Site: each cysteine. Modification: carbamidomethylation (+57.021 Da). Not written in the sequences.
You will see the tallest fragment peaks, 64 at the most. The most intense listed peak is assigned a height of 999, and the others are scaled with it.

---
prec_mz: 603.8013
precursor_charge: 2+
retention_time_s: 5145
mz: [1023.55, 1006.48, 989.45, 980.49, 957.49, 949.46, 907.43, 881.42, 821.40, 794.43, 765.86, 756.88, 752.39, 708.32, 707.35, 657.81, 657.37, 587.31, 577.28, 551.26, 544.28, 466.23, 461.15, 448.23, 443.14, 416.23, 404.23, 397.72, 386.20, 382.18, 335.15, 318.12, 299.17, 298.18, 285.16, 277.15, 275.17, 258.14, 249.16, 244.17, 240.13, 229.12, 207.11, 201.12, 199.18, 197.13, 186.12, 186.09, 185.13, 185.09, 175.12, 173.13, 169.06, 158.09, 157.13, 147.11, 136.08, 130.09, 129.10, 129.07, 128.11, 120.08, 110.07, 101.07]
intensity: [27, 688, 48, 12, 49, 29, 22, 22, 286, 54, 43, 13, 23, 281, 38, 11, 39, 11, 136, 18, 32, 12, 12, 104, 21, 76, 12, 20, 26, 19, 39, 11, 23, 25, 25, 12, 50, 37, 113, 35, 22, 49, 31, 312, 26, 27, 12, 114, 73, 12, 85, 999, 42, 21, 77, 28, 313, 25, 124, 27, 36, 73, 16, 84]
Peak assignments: 173.13 -> a2 | 1006.48 -> y8 | 201.12 -> b2 | 821.40 -> y6 | 708.32 -> y5 | 577.28 -> y4 | 186.09 -> int. GQ | 448.23 -> y3 | 175.12 -> y1 | 101.07 -> Imm-Q | 989.45 -> y8-NH3 | 335.15 -> y2 | 258.14 -> b3 | 949.46 -> y7 | 386.20 -> b4 | 285.16 -> int. VGQ | 299.17 -> int. GQL | 240.13 -> b3-H2O | 158.09 -> y1-NH3 | 466.23 -> y7-H2O++ | 318.12 -> y2-NH3
Proposed sequence: TVGQLMELCR 99%
Modified residues: only the fixed ones
Elemental formula: C49H87N15O16S2
Calculated mass: 1205.5897 Da
Cleavages seen: 8 of 9
Protein's organism: Homo sapiens
Residues whose order the peaks leave open: T1-V2

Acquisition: The sample derives from Homo sapiens. Experimental condition: strain: K562; material: cytoplasmic fraction; extract: total protein; method: nanoLC-MS/MS Q Exactive Plus, data-dependent. The protease here was trypsin. Tandem mass spectra were obtained by HCD.